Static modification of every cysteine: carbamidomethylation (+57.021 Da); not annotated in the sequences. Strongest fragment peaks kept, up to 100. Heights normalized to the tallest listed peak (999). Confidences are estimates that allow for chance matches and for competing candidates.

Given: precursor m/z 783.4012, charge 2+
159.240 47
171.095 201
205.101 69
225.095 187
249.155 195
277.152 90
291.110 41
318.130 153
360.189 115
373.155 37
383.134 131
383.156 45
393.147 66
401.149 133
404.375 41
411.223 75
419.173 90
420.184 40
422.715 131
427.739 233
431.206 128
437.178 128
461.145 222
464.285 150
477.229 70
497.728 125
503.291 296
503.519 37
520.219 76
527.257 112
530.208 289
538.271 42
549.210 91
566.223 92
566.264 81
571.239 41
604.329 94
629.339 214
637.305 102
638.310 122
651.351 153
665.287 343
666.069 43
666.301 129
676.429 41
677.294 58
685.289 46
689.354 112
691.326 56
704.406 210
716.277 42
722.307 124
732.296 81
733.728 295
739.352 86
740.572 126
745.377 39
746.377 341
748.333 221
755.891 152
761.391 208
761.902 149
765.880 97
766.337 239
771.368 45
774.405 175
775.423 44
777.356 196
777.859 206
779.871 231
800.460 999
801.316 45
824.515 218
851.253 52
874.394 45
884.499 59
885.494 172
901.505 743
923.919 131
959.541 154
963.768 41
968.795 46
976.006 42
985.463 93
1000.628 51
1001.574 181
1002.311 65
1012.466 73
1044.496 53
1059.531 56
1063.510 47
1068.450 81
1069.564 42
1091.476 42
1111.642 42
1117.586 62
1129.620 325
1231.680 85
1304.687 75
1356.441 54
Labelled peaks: 503.29 = y5, 604.33 = y6, 800.46 = y8, 901.51 = y9, 1129.62 = y11, 437.18 = b4, 566.22 = b5, 665.29 = b6, 766.34 = b7, 1063.51 = b10, 318.13 = b3-H2O, 419.17 = b4-H2O, 748.33 = b7-H2O, 774.41 = precursor-H2O++, 477.23 = internal-FTEV
Peptide: MGFTEVTPVTGASLR
Confidence: 0.90
Modified residues: none | Bonds covered: 6 of 14 | Protein: Double-stranded RNA-specific adenosine deaminase (ADAR, P55265) | Location: 802-816

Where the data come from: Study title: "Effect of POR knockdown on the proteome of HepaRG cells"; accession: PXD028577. The sample analysed here came from Homo sapiens. Proteomic effects of CRISPR/Cas9-mediated POR knockdown in the human hepatic cell line HepaRG were studied. Two independent POR knockdown lines were compared with a vector control line using label-free LC-MS/MS, with three biological replicates each. The sample: strain: HepaRG; material: differentiated HepaRG cells; genotype: vector control. The digestion used trypsin. The experiment used 6550 iFunnel Q-TOF LC/MS as its mass spectrometer.